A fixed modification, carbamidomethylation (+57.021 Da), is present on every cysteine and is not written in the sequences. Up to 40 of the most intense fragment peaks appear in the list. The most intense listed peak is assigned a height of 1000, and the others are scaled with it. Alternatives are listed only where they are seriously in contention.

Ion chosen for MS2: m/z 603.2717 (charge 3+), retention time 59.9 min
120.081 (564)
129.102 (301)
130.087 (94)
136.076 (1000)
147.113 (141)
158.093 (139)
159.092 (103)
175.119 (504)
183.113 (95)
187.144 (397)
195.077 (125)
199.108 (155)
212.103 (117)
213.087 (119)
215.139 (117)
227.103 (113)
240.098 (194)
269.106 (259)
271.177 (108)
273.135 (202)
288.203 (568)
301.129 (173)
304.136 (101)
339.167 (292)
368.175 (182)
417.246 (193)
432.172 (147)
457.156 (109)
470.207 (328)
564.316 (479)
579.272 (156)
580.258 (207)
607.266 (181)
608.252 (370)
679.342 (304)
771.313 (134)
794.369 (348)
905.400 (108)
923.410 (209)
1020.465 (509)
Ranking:
- QEVMHYPEDDFELR	0.99
Mods: none
Chemical formula: C79H114N20O27S
Calculated monoisotopic mass: 1806.7883 Da
Bonds covered: 8 of 13
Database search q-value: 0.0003
Protein: TrkA domain protein (TDE_0313, Q73QY0)
Position in protein: 197-210
Species: Treponema denticola
Measured neutral mass: 1806.793 Da
Order not shown by the fragments: Q1-Y6
Ions assigned:
Imm-Y	136.076
y_2	288.203
Imm-F	120.081
y_8	1020.465
y_1	175.119
y_4	564.316
b_5-NH3	608.252
y_6	794.369
b_4-H2O	470.207
y_5	679.342
b_3-H2O	339.167
int(MH)	269.106
y_7	923.410
int(HY-CO)	273.135
b_2-H2O	240.098
y_3	417.246
int(VMH)	368.175
b_5-H2O	607.266
int(HY)	301.129
int(PE-CO)	199.108
int(MHY)	432.172
y_1-NH3	158.093
b_6-NH3	771.313
int(PE)	227.103
int(PEDD)	457.156
y_7-H2O	905.400
y_2-NH3	271.177
b_5-H2O 2+	304.136

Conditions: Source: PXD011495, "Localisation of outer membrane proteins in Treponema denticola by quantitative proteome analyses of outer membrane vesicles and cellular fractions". Taxon: Treponema denticola ATCC 35405. Enzyme used for proteolysis: trypsin. Which instrument and fragmentation? Q Exactive and HCD.